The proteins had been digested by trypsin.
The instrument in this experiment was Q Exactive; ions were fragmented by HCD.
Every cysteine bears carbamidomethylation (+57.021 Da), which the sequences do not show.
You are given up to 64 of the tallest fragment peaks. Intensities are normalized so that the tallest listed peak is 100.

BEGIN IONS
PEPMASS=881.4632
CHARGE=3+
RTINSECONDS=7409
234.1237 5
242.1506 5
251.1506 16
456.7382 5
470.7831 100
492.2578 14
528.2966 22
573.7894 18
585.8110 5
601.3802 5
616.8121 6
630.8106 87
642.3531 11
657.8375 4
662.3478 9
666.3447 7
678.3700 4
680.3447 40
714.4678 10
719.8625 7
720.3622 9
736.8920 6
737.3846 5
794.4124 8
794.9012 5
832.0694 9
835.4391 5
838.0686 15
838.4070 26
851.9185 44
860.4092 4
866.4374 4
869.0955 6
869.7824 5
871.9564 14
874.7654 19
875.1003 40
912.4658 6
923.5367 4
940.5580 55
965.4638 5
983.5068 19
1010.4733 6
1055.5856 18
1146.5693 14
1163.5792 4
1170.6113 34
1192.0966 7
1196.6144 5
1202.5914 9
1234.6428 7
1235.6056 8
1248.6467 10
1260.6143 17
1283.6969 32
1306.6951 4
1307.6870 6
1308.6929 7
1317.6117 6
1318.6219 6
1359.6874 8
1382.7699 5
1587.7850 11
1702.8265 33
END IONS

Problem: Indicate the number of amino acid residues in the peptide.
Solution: 23 residues.

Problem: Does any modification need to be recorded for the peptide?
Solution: No.

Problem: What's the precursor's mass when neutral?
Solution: That works out to 2641.368 Da: (m/z − 1.00728) × 3.

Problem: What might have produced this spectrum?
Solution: LHGVRDYAAYNVLDDPELRQGIK 99%

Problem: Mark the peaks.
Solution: {"y8 2+": 470.7831, "b11 2+": 630.8106, "y8": 940.5580, "b15 2+": 851.9185, "b12 2+": 680.3447, "y10": 1170.6113, "b15": 1702.8265, "y11": 1283.6969, "y9 2+": 528.2966, "b9": 983.5068, "b10 2+": 573.7894, "y9": 1055.5856, "b11": 1260.6143, "b2": 251.1506, "b10": 1146.5693, "b9 2+": 492.2578, "b14": 1587.7850, "y11 2+": 642.3531, "b22 2+": 1248.6467, "y6": 714.4678, "b12": 1359.6874, "b21 2+": 1192.0966, "b8": 912.4658, "b13 2+": 736.8920, "y12": 1382.7699, "y21 2+": 1196.6144, "b8 2+": 456.7382, "y10 2+": 585.8110, "y5": 601.3802, "y8-NH3": 923.5367, "b6": 678.3700, "b20 2+": 1163.5792}

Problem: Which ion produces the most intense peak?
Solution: m/z 470.7831, ion y8 2+, the last 8 residues (PELRQGIK), charge 2+.

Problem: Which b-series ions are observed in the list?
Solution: b2, b6, b8, b9, b10, b11, b12, b13, b14, b15, b20, b21 and b22.